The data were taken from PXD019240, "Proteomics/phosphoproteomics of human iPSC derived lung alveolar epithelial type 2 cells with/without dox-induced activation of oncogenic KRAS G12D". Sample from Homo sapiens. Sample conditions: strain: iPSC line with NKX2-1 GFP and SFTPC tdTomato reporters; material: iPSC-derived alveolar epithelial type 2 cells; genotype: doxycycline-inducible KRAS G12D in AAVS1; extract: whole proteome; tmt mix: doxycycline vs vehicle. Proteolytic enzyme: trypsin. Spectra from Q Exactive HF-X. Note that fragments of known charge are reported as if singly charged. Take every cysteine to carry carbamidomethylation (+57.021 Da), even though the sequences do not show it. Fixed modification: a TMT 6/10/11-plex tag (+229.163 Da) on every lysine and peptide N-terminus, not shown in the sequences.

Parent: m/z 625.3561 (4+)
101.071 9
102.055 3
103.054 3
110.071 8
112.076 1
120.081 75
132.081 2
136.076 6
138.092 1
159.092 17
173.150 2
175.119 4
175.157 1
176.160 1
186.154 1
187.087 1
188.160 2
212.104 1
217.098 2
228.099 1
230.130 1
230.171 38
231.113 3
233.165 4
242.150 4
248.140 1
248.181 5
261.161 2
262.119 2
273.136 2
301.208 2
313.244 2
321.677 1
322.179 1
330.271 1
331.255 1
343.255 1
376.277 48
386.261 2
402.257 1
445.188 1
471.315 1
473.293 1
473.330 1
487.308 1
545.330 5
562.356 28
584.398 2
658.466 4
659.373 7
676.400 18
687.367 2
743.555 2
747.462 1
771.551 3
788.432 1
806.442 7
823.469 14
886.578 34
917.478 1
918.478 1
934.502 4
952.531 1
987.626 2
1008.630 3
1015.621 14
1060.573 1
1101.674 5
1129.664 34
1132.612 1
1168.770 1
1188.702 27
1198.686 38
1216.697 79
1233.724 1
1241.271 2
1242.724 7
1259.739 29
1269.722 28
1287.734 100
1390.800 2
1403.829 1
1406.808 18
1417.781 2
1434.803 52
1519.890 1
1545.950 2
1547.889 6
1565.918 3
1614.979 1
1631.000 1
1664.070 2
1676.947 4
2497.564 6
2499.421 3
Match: AKLDENSAFLQFNWK
Probability: 99%
Modified residues: only the fixed ones
Precursor mass error: +0.6 ppm
Explained intensity: 87%
Bond coverage: 14 of 14
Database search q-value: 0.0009
Source protein: Spectrin alpha chain, non-erythrocytic 1 (SPTAN1, Q13813)
Precursor neutral mass: 2497.395 Da
Stretches of unproven order: none
Peak identities:
- imm. Q, 101.071
- imm. E, 102.055
- imm. F, 120.081
- imm. W, 159.092
- whole tag, 230.171
- int. FL-CO, 233.165
- int. LQ, 242.150
- int. FL, 261.161
- int. FN, 262.119
- b1, 301.208
- y1, 376.277
- y2-NH3, 545.330
- y2, 562.356
- b2, 658.466
- y3-NH3, 659.373
- y3, 676.400
- a3, 743.555
- b3, 771.551
- y4-NH3, 806.442
- y4, 823.469
- b4, 886.578
- y5-NH3, 934.502
- a5, 987.626
- b5, 1015.621
- a6, 1101.674
- b6, 1129.664
- a7, 1188.702
- b7-H2O, 1198.686
- b7, 1216.697
- a8, 1259.739
- b8-H2O, 1269.722
- b8, 1287.734
- a9, 1406.808
- b9-NH3, 1417.781
- b9, 1434.803
- a10, 1519.890
- b10, 1547.889